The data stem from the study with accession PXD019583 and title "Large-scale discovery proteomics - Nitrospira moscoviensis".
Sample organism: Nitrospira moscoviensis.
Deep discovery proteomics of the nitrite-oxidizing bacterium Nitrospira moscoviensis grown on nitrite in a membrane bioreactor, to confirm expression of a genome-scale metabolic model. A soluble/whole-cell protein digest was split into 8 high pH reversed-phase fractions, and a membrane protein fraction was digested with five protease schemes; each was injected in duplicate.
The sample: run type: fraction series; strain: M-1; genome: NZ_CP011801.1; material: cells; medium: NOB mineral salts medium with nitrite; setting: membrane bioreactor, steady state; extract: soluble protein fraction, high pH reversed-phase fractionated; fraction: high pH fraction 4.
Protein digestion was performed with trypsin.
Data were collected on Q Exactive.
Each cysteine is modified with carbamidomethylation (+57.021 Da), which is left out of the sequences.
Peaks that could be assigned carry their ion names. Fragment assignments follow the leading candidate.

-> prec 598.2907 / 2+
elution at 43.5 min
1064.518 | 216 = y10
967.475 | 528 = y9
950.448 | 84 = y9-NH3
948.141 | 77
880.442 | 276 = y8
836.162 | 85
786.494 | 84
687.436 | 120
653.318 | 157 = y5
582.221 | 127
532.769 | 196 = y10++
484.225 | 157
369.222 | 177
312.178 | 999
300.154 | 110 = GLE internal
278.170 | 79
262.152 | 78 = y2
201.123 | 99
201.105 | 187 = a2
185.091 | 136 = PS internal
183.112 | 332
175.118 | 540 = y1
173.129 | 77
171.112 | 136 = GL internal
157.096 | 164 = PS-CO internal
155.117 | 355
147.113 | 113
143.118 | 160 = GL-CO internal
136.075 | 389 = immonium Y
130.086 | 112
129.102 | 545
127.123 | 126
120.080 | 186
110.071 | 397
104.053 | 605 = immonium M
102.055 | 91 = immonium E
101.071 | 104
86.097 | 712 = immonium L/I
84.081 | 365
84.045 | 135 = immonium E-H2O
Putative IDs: {"MPSGGLEYVSR": 0.99}
Precursor error: -2.9 ppm; Explained intensity: 51%; Taxon: Nitrospira moscoviensis; Stretches of unproven order: G4-L6, E7-V9